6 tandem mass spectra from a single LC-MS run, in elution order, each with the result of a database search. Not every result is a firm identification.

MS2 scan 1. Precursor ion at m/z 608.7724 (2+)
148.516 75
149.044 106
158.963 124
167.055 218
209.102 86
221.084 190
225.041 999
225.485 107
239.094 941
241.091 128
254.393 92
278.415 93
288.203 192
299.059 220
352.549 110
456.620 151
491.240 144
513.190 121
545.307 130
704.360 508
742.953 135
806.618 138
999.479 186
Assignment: GC(cam)TGHSEAEIR (prob. 0.90)
Annotation: 288.203 (y2); 704.360 (y6); 999.479 (y9); 513.190 (b5); 491.240 (y9-H2O++)

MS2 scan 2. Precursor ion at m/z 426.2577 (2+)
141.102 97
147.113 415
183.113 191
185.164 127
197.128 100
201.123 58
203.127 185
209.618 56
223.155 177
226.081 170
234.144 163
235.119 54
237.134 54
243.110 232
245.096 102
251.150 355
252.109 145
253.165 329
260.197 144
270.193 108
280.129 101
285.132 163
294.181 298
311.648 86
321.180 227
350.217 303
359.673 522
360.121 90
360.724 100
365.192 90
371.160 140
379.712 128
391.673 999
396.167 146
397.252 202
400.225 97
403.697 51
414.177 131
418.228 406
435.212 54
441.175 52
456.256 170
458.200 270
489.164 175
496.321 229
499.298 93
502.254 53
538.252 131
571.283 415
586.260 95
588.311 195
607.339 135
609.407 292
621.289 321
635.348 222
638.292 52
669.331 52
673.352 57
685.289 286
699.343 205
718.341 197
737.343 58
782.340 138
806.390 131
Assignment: NQLVHLK (prob. 0.99)
Annotation: 147.113 (y1); 260.197 (y2); 397.252 (y3); 496.321 (y4); 609.407 (y5); 243.110 (b2); 360.724 (y6-NH3++); 226.081 (b2-NH3)
Another precursor seems to contribute: IREGDQVEFHLHNHPSSK [z=5] - 234.144 (y2); 270.193 (b2); 418.228 (y4); 456.256 (b4); 571.283 (b5); 669.331 (y6); 699.343 (b6); 806.390 (y7)

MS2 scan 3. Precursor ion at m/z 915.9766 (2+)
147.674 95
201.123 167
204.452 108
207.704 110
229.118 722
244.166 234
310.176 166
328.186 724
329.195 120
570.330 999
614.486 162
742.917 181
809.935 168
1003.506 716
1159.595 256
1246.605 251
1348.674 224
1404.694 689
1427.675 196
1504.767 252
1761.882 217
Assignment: EVVVGTSGVSSSATPASAPK (prob. 0.60); else EVVVGTSGVASSSTPASAPK (prob. 0.30)
Annotation for the leading candidate: 244.166 (y2); 570.330 (y6); 1003.506 (y11); 1159.595 (y13); 1404.694 (y16); 229.118 (b2); 328.186 (b3); 310.176 (b3-H2O); 201.123 (a2)

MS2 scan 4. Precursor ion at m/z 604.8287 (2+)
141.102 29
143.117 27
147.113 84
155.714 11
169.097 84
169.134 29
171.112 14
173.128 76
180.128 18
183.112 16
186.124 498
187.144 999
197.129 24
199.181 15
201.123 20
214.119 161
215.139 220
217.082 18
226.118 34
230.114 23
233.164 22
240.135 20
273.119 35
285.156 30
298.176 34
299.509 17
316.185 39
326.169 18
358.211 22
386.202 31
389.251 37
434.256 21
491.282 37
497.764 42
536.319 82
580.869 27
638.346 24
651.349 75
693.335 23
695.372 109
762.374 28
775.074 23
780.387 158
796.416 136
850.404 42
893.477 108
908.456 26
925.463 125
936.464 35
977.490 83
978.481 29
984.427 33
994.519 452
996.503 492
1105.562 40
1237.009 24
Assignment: TITLEDFNKK (prob. 0.99)
Annotation: 147.113 (y1); 389.251 (y3); 536.319 (y4); 651.349 (y5); 780.387 (y6); 893.477 (y7); 994.519 (y8); 497.764 (y8++); 215.139 (b2); 316.185 (b3); 762.374 (y6-H2O); 977.490 (y8-NH3); 197.129 (b2-H2O); 298.176 (b3-H2O); 187.144 (a2)
Another precursor seems to contribute: NVAETGFGSSLK [z=2] - 214.119 (b2); 285.156 (b3); 491.282 (y5); 638.346 (y6); 695.372 (y7); 796.416 (y8); 925.463 (y9); 996.503 (y10)

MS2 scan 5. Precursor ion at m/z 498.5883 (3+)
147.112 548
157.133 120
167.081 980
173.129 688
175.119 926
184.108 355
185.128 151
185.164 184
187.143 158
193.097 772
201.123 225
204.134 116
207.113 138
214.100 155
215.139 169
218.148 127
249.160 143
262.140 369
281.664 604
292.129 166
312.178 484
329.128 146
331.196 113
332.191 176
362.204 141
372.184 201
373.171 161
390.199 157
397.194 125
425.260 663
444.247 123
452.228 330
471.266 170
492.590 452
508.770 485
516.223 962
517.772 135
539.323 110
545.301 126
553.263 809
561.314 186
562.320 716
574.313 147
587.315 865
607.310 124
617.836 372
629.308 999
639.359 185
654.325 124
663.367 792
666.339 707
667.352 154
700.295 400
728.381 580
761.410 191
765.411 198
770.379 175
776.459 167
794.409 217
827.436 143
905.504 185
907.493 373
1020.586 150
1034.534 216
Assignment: QMSLEELTHLHR (prob. 0.99)
Annotation: 175.119 (y1); 312.178 (y2); 425.260 (y3); 562.320 (y4); 281.664 (y4++); 663.367 (y5); 332.191 (y5++); 776.459 (y6); 905.504 (y7); 1034.534 (y8); 517.772 (y8++); 574.313 (y9++); 617.836 (y10++); 545.301 (y4-NH3); 444.247 (y7-H2O++); 508.770 (y8-H2O++); 329.128 (b3-H2O); 700.295 (b6-H2O); 492.590 (precursor-H2O+++)

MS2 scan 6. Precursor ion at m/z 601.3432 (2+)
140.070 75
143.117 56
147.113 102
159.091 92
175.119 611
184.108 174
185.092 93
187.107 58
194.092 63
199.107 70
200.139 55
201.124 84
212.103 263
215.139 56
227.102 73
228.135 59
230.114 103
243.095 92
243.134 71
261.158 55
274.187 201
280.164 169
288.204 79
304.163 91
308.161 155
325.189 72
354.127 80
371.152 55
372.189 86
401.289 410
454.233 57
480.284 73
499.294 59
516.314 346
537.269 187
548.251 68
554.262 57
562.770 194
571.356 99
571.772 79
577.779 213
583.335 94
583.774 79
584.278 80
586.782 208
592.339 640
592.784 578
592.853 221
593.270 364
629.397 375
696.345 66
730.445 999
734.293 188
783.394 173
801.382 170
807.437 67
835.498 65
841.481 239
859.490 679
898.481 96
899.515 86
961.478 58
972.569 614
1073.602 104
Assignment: QTLETLDLLR (prob. 0.99)
Annotation: 175.119 (y1); 288.204 (y2); 401.289 (y3); 516.314 (y4); 629.397 (y5); 730.445 (y6); 859.490 (y7); 972.569 (y8); 230.114 (b2); 499.294 (y4-NH3); 841.481 (y7-H2O); 212.103 (b2-H2O); 325.189 (b3-H2O); 454.233 (b4-H2O); 783.394 (b7-H2O); 592.339 (precursor-H2O++); 215.139 (int. TL); 243.134 (int. LE)

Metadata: The digest was prepared with trypsin. Peptides were fragmented with HCD.